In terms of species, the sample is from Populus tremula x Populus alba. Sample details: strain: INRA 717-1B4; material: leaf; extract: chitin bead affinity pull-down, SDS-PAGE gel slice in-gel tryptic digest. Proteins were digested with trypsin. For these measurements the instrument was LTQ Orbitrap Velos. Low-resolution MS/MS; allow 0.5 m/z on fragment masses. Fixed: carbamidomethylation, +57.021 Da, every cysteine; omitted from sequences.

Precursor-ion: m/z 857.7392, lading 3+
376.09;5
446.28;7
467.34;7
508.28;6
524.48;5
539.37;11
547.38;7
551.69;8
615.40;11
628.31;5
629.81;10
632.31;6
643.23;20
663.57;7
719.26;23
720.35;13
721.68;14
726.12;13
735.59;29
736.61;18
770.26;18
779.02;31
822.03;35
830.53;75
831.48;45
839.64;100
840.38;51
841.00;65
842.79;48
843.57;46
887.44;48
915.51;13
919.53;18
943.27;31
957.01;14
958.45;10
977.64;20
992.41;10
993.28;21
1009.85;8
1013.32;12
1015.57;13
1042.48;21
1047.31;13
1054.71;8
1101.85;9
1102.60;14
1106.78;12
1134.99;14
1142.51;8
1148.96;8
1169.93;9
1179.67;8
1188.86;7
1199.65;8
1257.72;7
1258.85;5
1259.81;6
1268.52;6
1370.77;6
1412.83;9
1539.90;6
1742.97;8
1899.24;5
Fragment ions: y5 at 547.38; y8 at 830.53; y9 at 887.44; y10 at 958.45; y11 at 1015.57; y11(2+) at 508.28; y12 at 1102.60; y12(2+) at 551.69; y19(2+) at 977.64; b11 at 1257.72; b12 at 1370.77; b13(2+) at 735.59; b14(2+) at 779.02; b16(2+) at 842.79; b20(2+) at 1013.32; b23(2+) at 1148.96; b14-NH3 at 1539.90; b14-H2O(2+) at 770.26; y22-H2O(2+) or y22-NH3(2+) at 1134.99; y8+i at 831.48; b11+i at 1258.85
Peptide: TLAFANFSEEM(+15.99)LVSGAGPADGDVTR, 90%
Error: -0.0 ppm; Intensity explained: 37%; Bond coverage: 10 of 24